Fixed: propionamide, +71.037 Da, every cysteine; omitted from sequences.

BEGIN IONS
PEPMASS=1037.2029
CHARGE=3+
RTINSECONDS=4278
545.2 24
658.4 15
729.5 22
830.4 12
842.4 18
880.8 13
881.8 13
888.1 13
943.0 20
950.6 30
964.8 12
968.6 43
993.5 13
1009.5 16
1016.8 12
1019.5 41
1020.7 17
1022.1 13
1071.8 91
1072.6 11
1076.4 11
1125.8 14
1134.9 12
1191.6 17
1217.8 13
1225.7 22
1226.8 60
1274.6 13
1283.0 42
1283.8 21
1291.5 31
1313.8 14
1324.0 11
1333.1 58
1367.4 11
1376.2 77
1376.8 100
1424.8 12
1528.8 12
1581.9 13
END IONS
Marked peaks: {"545.2": "y5", "658.4": "y6", "729.5": "y7", "842.4": "y8", "1313.8": "y12", "1528.8": "y14", "943.0": "y17^2", "1071.8": "y20^2", "1291.5": "y24^2", "968.6": "b9", "1225.7": "b12", "1581.9": "b15", "1134.9": "b21^2", "1191.6": "b22^2", "1226.8": "b23^2", "1283.0": "b24^2", "1333.1": "b25^2", "1376.2": "b26^2", "950.6": "b9-H2O", "1076.4": "b20-H2O^2", "1125.8": "b21-H2O^2", "1217.8": "b23-H2O^2", "1324.0": "b25-H2O^2", "1367.4": "b26-H2O^2", "1424.8": "y13-NH3 or b27-H2O^2"}
Candidates: {"AITENPQTISGIQDLSQDQEVIAIVSDPK": 0.90}
Chemical formula: C133H221N35O50
Precursor error: +1.4 ppm
Share of listed intensity explained: 68%
Precursor neutral mass: 3108.587 Da

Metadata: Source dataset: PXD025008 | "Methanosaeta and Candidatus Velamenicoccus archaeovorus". Recorded for this sample: run type: fraction series; organism: Methanosaeta and Candidatus Velamenicoccus archaeovorus (enrichment culture); material: cells; medium: methanogenic medium with limonene as carbon source; extract: 10 000 S pellet (10kS cells); fraction: gel slice 10. The proteins underwent trypsin digestion. Fragmentation: CID; instrument: LTQ Orbitrap Velos. Fragment m/z values are accurate only to about 0.5.